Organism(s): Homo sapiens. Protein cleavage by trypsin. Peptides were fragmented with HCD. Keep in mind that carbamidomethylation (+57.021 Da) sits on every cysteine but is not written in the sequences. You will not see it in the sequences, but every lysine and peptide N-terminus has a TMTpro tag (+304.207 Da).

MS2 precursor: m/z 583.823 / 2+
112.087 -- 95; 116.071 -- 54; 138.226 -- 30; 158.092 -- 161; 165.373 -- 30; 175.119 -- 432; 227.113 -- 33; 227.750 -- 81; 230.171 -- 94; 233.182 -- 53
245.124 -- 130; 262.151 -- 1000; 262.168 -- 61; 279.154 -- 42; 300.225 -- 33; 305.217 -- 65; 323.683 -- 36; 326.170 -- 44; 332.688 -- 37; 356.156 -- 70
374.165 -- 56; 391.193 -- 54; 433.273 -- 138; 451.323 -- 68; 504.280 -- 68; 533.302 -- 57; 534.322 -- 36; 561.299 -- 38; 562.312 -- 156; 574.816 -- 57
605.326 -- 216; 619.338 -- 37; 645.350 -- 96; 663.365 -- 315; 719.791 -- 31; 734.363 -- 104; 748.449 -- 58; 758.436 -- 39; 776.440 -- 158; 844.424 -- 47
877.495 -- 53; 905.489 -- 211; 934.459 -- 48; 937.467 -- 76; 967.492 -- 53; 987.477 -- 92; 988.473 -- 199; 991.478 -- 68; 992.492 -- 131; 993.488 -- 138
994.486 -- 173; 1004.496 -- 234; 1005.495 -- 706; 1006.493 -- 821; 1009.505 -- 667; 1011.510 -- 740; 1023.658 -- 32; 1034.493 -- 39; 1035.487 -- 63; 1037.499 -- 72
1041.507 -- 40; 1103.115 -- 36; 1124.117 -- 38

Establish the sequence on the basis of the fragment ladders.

The precursor ion at m/z 583.823 carries charge 2+, so its neutral mass is 1165.631 Da.

y ladder as read from the C-terminus, with water plus a proton (19.018) as the base:
y1 175.119: +156.101 = R
y2 262.151: +87.032 = S
y3 391.193: +129.042 = E
y4 504.280: +113.087 = L/I
y5 605.326: +101.046 = T
y6 734.363: +129.037 = E
From the final y ion to the whole peptide (MH+): 432.28 = Q with the terminal +304.21

b series, read from the N-terminus, beginning at a proton (1.007):
b1 433.273: +432.266 = Q with the terminal +304.21
b2 562.312: +129.039 = E
b3 663.365: +101.053 = T
b4 776.440: +113.075 = L/I
b5 905.489: +129.049 = E
Delta (MH+ - H2O - last b): 243.14 = maybe R + S; order not shown

Record: peptide QETIESR, matched; mass 1165.626 Da, calculated. The mass differences alone cannot distinguish L from I.

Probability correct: 99%
Fragment annotation:
112.087 → imm R-NH3
158.092 → y1-NH3+
175.119 → y1+
245.124 → y2-NH3+
262.151 → y2+
374.165 → y3-NH3+
391.193 → y3+
433.273 → b1+
504.280 → y4+
534.322 → a2+
562.312 → b2+
574.816 → parent-H2O++
605.326 → y5+
645.350 → b3-H2O+
663.365 → b3+
734.363 → y6+
748.449 → a4+
758.436 → b4-H2O+
776.440 → b4+
877.495 → a5+
905.489 → b5+